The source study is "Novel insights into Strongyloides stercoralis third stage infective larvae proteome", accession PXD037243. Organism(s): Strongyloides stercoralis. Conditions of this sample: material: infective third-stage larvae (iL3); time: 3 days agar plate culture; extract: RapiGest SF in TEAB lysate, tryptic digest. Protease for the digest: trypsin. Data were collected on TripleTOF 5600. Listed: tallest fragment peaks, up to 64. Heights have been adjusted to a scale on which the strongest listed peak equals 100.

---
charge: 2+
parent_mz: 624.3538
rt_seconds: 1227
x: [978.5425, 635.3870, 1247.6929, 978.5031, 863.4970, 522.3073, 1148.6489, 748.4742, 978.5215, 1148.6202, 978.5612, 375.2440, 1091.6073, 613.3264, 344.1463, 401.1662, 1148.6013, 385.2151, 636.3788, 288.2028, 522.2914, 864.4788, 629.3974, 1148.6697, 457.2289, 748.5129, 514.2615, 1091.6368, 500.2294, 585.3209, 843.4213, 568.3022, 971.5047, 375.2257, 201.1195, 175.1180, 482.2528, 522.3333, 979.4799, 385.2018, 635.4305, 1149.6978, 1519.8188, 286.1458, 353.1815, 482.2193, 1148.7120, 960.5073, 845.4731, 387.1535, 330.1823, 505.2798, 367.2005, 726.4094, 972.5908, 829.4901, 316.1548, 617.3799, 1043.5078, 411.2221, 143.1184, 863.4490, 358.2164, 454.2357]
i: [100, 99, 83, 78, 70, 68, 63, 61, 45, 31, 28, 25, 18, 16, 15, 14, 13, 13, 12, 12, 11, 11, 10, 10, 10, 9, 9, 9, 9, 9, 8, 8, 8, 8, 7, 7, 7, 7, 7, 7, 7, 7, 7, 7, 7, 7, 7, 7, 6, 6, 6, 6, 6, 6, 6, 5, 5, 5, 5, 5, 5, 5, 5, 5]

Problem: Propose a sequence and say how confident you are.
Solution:
1. VGIDDILFSIR (very high)

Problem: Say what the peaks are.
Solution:
| m/z | ion |
|---|---|
| 175.1180 | y1 |
| 288.2028 | y2 |
| 344.1463 | internal IDD |
| 367.2005 | b4-H2O |
| 385.2018 | b4 |
| 401.1662 | internal GIDD |
| 457.2289 | internal IDDI |
| 482.2193 | b5-H2O |
| 500.2294 | b5 |
| 505.2798 | y4-NH3 |
| 522.3073 | y4 |
| 585.3209 | a6 |
| 613.3264 | b6 |
| 617.3799 | y5-H2O |
| 635.3870 | y5 |
| 726.4094 | b7 |
| 748.4742 | y6 |
| 845.4731 | y7-H2O |
| 863.4970 | y7 |
| 960.5073 | b9 |
| 978.5215 | y8 |
| 1091.6073 | y9 |
| 1148.6202 | y10 |
| 1247.6929 | p |

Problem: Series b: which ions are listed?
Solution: b4, b5, b6, b7 and b9.

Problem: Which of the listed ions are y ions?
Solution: y1, y2, y4, y5, y6, y7, y8, y9 and y10.